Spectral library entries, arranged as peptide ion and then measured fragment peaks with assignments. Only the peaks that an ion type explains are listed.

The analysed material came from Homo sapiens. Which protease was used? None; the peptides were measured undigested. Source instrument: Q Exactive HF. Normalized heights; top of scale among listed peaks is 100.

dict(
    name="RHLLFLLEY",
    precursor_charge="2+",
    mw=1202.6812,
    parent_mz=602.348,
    moz=np.array([84.045,86.097,102.056,120.081,136.076,182.082,199.181,215.140,227.176,233.165,243.134,261.160,293.114,311.125,334.206,374.243,407.251,492.340,520.337,667.405,752.495,780.489,865.579,893.575,994.616,1022.616]),
    abundance=np.array([5,64,8,14,20,18,5,7,6,2,14,4,37,2,13,2,4,3,11,48,30,100,28,60,7,29]),
    ion=["imm(E-H2O)","imm(L/I)","imm(E)","imm(F)","imm(Y)","y1","int. LL-CO","int. LE-CO","int. LL","int. LF-CO","int. LE","int. LF","y2-H2O","y2","b5^2+","int. LLF","b3","a4","b4","b5","a6","b6","a7","b7","a8","b8"]
)
Estimated confidence: 0.99

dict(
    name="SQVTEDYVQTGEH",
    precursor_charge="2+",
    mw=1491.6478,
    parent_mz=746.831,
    moz=np.array([110.072,136.076,156.077,199.072,216.098,315.167,329.181,330.165,342.141,416.213,443.188,553.237,554.223,571.248,670.316,833.380,948.401,1077.449,1178.491,1277.562]),
    abundance=np.array([2,2,9,5,100,19,5,1,6,5,17,2,12,9,9,11,3,2,12,5]),
    ion=["imm(H)","imm(Y)","y1","b2-NH3","b2","b3","int. QVT","int. VTE","y3","b4","y4","y5-H2O","y5-NH3","y5","y6","y7","y8","y9","y10","y11"]
)
Estimated confidence: 0.99

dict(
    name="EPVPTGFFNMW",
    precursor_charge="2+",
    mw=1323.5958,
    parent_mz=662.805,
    moz=np.array([104.053,120.081,159.092,169.134,197.129,199.108,205.097,209.092,218.096,227.103,238.119,246.091,256.129,262.119,326.171,336.138,403.197,433.153,506.262,550.264,563.282,597.250,700.365,710.351,728.360,875.431,972.445,982.413,989.471,999.437,1102.497,1120.508]),
    abundance=np.array([47,43,36,3,3,11,100,8,7,4,5,6,5,19,3,34,21,2,12,3,12,6,4,19,39,18,6,4,37,3,8,8]),
    ion=["imm(M)","imm(F)","imm(W)","int. PV-CO","int. PV","a2","y1","b2-H2O","int. NM-CO","b2","int. PTG-H2O","int. NM","int. PTG","int. FN","b3","y2","int. PTGF","y3-NH3","b5-H2O","int. PTGFF","b6-H2O","y4","a7","b7-H2O","b7","b8","b9-NH3","y8-NH3","b9","y8","b10-H2O","b10"]
)
Estimated confidence: 0.99

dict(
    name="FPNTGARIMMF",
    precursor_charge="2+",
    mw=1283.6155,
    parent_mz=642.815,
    moz=np.array([120.081,166.087,217.134,245.129,297.127,313.153,359.172,560.773,634.308,744.381,768.393,825.414,926.461,988.503,1022.493,1023.480,1040.503,1119.549,1120.539,1137.552]),
    abundance=np.array([60,23,21,7,11,9,5,8,10,10,5,46,54,12,7,11,100,30,3,73]),
    ion=["imm(F)","y1","a2","b2","y2","int. PNT","b3","y10-NH3^2+","prec-NH3^2+","b7","y6","y7","y8","b9","y9-H2O","y9-NH3","y9","b10","y10-NH3","y10"]
)
Estimated confidence: 0.99